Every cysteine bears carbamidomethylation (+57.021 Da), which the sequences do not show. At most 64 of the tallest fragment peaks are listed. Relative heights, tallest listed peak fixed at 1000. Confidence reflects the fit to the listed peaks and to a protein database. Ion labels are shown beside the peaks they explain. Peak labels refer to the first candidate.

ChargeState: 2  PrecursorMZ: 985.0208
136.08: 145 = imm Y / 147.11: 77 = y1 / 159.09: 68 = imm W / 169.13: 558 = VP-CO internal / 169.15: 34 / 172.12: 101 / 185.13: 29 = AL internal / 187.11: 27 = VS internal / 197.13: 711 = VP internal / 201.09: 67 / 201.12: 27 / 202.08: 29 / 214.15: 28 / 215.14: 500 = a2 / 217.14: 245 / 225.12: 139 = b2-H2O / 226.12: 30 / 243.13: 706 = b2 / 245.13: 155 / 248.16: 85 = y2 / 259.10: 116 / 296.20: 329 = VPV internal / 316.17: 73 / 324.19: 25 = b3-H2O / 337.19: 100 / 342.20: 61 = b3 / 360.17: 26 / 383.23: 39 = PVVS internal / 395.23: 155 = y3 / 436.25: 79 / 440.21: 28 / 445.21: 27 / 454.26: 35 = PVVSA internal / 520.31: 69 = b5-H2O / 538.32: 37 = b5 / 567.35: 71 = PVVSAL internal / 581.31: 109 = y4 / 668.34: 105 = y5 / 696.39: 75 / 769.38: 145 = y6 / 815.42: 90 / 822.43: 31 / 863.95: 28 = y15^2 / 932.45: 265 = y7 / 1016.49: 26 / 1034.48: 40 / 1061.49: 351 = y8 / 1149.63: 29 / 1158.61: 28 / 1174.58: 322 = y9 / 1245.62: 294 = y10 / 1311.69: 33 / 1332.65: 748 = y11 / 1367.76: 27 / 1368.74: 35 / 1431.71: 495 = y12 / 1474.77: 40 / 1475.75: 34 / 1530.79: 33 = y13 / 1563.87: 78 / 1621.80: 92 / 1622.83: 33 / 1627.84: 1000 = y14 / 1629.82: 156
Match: ELVPVVSALEYTSWFTK (confidence 0.99)
PTMs: none
Error: +1.3 ppm
Matched intensity: 79%
Bonds covered: 15 of 16
Protein: Uncharacterized protein (NEMVEDRAFT_v1g81245, A7RHG5)
Location: 45-61
Protein's organism: Nematostella vectensis
Measured neutral mass: 1968.027 Da

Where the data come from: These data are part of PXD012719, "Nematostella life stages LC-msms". Organism(s): Nematostella vectensis. Peptides were produced with trypsin as the protease. MS instrument: Q Exactive. Charge deconvolution was applied to those fragments whose charge was readable.